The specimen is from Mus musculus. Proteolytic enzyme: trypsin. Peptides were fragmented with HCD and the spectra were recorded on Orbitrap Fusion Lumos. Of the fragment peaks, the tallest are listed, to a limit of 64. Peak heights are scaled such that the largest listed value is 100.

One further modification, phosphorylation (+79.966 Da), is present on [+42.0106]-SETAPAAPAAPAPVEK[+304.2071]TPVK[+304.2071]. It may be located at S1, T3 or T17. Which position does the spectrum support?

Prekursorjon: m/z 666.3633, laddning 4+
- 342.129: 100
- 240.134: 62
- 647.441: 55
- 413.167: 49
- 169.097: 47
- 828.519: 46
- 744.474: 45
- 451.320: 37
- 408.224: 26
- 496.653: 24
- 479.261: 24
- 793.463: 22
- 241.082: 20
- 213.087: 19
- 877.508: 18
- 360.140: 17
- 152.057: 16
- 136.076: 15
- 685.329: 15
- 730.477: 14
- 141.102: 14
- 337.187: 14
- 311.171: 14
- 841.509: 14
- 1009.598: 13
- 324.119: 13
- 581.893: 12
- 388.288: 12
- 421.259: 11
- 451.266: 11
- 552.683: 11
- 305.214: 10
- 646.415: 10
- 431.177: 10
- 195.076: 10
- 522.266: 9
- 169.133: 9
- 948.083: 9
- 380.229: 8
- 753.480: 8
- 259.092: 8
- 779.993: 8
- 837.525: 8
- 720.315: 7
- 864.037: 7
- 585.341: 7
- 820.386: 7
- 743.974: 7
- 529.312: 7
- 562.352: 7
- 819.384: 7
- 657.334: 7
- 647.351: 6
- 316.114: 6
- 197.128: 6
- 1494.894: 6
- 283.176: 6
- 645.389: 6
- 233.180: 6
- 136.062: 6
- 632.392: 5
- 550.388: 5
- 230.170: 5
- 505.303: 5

What is seen for b3 at 360.140, y8++ at 793.463 and y10++ at 877.508 fits T17 and does not fit T3. Looking at b3 at 360.140, y8++ at 793.463 and y10++ at 877.508, the match is with T17, not with S1. The site is T17: [+42.0106]-SETAPAAPAAPAPVEK[+304.2071]T[+79.9663]PVK[+304.2071].

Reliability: 0.99
Peaks accounted for:
141.102 → internal AP-CO
169.097 → internal AP
169.133 → internal PV-CO
197.128 → internal PV
240.134 → internal APA
241.082 → b2-H2O
259.092 → b2
305.214 → whole tag
311.171 → internal APAA
337.187 → internal PAAP
342.129 → b3-H2O
360.140 → b3
408.224 → internal PAAPA
413.167 → b4-H2O
431.177 → b4
451.320 → y1
479.261 → internal PAAPAA
529.312 → y8+++
550.388 → y2
562.352 → internal EK[+304.2071]
581.893 → y5-H3PO4++
585.341 → y10+++
646.415 → y6-H3PO4++
647.441 → y3
730.477 → y4-H3PO4
744.474 → y8-H3PO4++
779.993 → y9-H3PO4++
793.463 → y8++
820.386 → b9-H2O
828.519 → y10-H3PO4++
864.037 → y11-H3PO4++
877.508 → y10++
948.083 → y13-H3PO4++